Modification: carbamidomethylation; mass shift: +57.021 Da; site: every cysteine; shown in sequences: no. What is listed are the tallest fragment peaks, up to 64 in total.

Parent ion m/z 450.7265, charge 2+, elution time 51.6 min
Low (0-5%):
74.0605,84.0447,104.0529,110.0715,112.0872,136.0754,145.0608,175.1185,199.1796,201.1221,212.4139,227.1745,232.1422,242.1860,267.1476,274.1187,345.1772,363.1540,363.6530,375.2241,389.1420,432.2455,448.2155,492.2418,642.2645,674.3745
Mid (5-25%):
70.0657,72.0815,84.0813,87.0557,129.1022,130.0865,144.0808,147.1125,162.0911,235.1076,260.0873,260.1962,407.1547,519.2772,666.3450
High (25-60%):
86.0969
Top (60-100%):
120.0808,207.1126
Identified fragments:
207.11 → a2
120.08 → Imm-F
86.10 → Imm-L/I
260.20 → y2
129.10 → y1-H2O
235.11 → b2
147.11 → y1
260.09 → internal-SGD
84.08 → Imm-K-NH3
519.28 → y5
666.35 → y6
407.15 → internal-FSGD
130.09 → y1-NH3
432.25 → y4
242.19 → y2-H2O
375.22 → y3
145.06 → internal-SG
First choice: SFFSGDLK
Confidence: confident, 99%
Modifications: none
Theoretical neutral mass: 899.4389 Da
Mass error: -0.5 ppm
Intensity explained: 80%
Bond coverage: 6 of 7
Source protein: Phenylalanine--tRNA ligase alpha subunit (pheS, A0A1I7MU67)
Residues: 329-336

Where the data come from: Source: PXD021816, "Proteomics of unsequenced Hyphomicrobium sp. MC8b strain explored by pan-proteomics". The sample comes from Hyphomicrobium sp. MC8b. Experimental condition: strain: MC8b; material: cells; medium: mineral minimal medium; time: exponential phase; genome: PRJEB40967. The peptides result from digestion with trypsin. Instrument | Q Exactive HF.